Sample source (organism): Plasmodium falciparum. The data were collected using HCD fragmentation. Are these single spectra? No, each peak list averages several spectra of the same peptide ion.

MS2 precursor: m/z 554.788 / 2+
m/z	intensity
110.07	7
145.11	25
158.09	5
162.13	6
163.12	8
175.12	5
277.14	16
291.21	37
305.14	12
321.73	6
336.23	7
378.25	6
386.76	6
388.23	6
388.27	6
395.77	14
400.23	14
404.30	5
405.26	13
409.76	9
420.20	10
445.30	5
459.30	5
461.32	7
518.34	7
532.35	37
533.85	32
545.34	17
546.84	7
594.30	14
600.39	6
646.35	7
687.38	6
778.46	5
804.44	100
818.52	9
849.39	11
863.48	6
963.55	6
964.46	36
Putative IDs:
  (itraq4)-C(cam)PITNFGR	90%
PTMs: an iTRAQ 4-plex tag on the N-terminus and carbamidomethylation on C1
Calculated mass: 1107.5617 Da
Share of listed intensity explained: 33%
Bonds covered: 3 of 7
Order taken from the database: P2-I3, T4-G7
Identified fragments:
175.12,y1
594.30,y5
804.44,y7
305.14,b1
158.09,y1-NH3
277.14,a1
145.11,intact tag